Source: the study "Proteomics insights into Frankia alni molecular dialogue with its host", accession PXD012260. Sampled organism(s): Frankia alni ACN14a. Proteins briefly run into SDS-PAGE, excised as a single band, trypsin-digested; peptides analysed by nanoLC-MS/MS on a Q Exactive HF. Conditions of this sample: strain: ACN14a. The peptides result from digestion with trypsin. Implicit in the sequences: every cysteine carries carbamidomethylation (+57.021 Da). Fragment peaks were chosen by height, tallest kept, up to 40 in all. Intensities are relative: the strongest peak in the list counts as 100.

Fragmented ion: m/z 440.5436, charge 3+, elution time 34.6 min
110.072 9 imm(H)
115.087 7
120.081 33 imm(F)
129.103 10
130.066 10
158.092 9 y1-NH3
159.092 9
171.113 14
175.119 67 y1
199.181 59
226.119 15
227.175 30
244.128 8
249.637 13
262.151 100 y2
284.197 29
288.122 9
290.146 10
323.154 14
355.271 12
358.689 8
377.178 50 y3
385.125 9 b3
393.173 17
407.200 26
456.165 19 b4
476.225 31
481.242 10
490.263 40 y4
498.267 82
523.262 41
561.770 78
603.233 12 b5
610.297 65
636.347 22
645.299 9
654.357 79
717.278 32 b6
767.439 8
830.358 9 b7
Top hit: CSHAFNILDSR (prob. 0.99)
Modified residues: only the fixed ones
Chemical formula: C55H86N18O18S
Precursor mass error: +0.1 ppm
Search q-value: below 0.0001
Taxon: Frankia alni
Neutral mass: 1318.609 Da
Residues whose order the peaks leave open: C1-H3
Looks chimeric with: LLGVPPER, 2+, precursor 440.77. Ions: 227.18 b2, 284.20 b3, 498.27 y4, 654.36 y6, 767.44 y7